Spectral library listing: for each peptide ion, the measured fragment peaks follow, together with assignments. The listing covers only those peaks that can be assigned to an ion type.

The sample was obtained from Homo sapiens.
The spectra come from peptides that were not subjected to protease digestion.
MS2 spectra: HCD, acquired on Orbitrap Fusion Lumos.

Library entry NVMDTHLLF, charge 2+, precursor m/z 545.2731
110.071 7 imm(H)
120.081 30 imm(F)
166.086 17 y1
186.124 100 a2
214.118 21 b2
279.171 4 y2
352.198 5 int. THL
354.142 7 int. DTH
364.235 3 int. HLL
467.224 12 int. DTHL
485.181 16 int. MDTH
529.314 2 y4
630.363 6 y5
698.292 4 b6
745.391 4 y6
811.382 5 b7
858.417 3 y7-H2O
876.429 19 y7
924.455 3 b8
Match confidence: 0.99

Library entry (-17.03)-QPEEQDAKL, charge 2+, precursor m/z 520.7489
132.102 46 y1
181.097 58 a2
209.092 100 b2
260.197 67 y2
331.234 33 y3
338.134 51 b3
446.261 53 y4
467.178 15 b4
556.311 15 y5-H2O
557.293 36 y5-NH3
574.320 37 y5
595.236 11 b5
685.354 16 y6-H2O
692.254 15 b6-H2O
703.360 36 y6
710.264 27 b6
814.397 25 y7-H2O
832.405 34 y7
Match confidence: 0.99

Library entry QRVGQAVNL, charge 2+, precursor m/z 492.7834
132.102 23 y1
228.135 10 y2-H2O
229.118 36 y2-NH3
246.145 41 y2
268.142 6 b2-NH3
285.164 8 b2
311.674 4 b6-H2O(2+)
312.166 10 b6-NH3(2+)
320.680 17 b6(2+)
370.216 4 b7(2+)
418.230 6 b8-H2O(2+)
418.724 13 b8-NH3(2+)
483.777 6 parent-H2O(2+)
552.288 8 b5-NH3
569.317 27 b5
612.359 23 a6
622.342 4 b6-H2O
623.326 20 b6-NH3
640.353 100 b6
711.426 74 a7
722.399 7 b7-NH3
739.422 98 b7
825.472 4 a8
836.440 9 b8-NH3
853.464 22 b8
Match confidence: 0.99

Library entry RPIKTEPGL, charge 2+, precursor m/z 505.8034
112.087 3 imm(R-NH3)
132.102 9 y1
189.123 6 y2
286.176 87 y3
354.214 4 b6-H2O(2+)
363.219 5 b6(2+)
367.245 5 b3
411.744 12 b7(2+)
431.251 7 b8-H2O(2+)
440.256 19 b8(2+)
495.341 6 b4
496.798 19 parent-H2O(2+)
578.378 3 b5-H2O
596.388 4 b5
697.435 18 a6
707.421 6 b6-H2O
708.406 6 b6-NH3
725.431 100 b6
854.496 5 y8
Match confidence: 0.99

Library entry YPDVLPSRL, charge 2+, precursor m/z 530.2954
132.102 12 y1
136.076 45 imm(Y)
183.149 4 int. LP-CO
185.092 6 int. PS
187.108 3 int. DV-CO
211.144 3 int. LP
213.087 31 int. PD
215.103 3 int. DV
233.129 15 a2
261.123 10 b2
312.155 33 int. PDV
376.151 13 b3
397.244 7 int. VLPS
425.239 13 int. PDVL
447.224 12 a4
448.764 64 y8(2+)
455.261 3 y4-NH3
472.288 100 y4
475.218 9 b4
560.308 8 a5
585.372 54 y5
588.304 6 b5
684.441 39 y6
799.468 84 y7
896.520 28 y8
Match confidence: 0.99